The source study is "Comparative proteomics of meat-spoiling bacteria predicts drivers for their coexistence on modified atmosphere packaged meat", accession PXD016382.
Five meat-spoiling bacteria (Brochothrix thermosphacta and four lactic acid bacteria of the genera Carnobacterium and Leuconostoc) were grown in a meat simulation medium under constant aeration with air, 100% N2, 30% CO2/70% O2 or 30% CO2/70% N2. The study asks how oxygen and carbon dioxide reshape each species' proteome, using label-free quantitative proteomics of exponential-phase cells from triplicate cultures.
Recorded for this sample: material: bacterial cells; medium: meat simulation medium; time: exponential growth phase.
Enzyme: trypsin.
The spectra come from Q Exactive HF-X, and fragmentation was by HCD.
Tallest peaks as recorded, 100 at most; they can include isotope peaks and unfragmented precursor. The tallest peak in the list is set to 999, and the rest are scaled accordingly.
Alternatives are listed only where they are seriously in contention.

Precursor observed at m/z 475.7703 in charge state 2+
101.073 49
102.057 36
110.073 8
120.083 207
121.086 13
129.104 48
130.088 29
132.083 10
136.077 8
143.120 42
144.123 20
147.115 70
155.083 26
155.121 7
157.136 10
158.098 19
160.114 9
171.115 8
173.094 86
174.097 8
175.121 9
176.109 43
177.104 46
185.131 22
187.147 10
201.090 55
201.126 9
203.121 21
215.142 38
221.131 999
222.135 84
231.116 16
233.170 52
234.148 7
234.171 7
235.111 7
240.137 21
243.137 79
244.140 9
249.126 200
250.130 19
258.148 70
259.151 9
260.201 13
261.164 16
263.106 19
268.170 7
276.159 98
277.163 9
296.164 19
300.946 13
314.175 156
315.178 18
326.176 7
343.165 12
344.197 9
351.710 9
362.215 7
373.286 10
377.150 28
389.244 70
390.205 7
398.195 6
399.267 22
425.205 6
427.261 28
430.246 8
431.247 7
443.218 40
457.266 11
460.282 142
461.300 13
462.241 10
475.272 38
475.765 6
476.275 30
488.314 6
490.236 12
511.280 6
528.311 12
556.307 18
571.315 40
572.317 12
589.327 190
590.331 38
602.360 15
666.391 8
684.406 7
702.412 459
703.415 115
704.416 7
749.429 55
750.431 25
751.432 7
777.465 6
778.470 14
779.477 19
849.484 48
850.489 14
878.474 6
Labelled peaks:
* 147.115 = y1
* 276.159 = y2
* 389.244 = y3
* 460.282 = y4
* 589.327 = y5
* 702.412 = y6
* 351.710 = y6^2
* 849.484 = y7
* 249.126 = b2
* 362.215 = b3
* 129.104 = y1-H2O
* 130.088 = y1-NH3
* 258.148 = y2-H2O
* 571.315 = y5-H2O
* 684.406 = y6-H2O
* 231.116 = b2-H2O
* 221.131 = a2
* 157.136 = int(AL-CO)
* 173.094 = int(EA-CO)
* 185.131 = int(AL)
* 201.090 = int(EA)
* 215.142 = int(IE-CO)
* 243.137 = int(IE)
* 261.164 = int(FI)
* 296.164 = int(IEA-H2O)
* 314.175 = int(IEA)
* 390.205 = int(FIE)
* 427.261 = int(IEAL)
* 443.218 = int(EALE)
* 102.057 = imm. E
* 120.083 = imm. F
* 121.086 = imm. F+i
* 174.097 = int(EA-CO)+i
* 222.135 = a2+i
* 244.140 = int(IE)+i
* 250.130 = b2+i
* 259.151 = y2-H2O+i
* 277.163 = y2+i
* 315.178 = int(IEA)+i
* 572.317 = y5-H2O+i
* 590.331 = y5+i
* 703.415 = y6+i
* 704.416 = y6+2i
* 850.489 = y7+i
Peptide call: TFIEALEK
Assignment confidence: 0.99
PTMs: none | Chemical formula: C44H71N9O14 | Mass error: +14.7 ppm | Share of listed intensity explained: 80% | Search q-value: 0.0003 | Neutral mass: 949.526 Da